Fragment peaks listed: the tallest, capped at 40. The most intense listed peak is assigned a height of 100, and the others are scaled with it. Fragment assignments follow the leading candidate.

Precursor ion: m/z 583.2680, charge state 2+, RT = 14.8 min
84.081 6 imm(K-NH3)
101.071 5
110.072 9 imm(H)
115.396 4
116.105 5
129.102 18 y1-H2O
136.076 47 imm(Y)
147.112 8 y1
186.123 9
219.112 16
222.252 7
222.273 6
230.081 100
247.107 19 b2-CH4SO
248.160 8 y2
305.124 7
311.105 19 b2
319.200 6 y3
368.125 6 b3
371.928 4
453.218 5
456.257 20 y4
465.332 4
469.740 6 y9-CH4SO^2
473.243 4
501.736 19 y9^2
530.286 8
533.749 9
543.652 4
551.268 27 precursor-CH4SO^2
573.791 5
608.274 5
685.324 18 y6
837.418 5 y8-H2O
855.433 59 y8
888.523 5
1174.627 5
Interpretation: YM[+15.9949]GLNDHATK
Reliability: 99%
Mods: oxidation on M2; Chemical formula: C49H76N14O17S; Bonds covered: 8 of 9; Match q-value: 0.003; Protein's organism: Psylliodes chrysocephalus; Order taken from the database: N5-D6

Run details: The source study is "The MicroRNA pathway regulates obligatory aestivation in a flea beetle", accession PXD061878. Derived from Psylliodes chrysocephalus. Experimental condition: material: whole body, adult females (pool of 4). Digest: trypsin. Instrument: Q Exactive; fragmentation: HCD.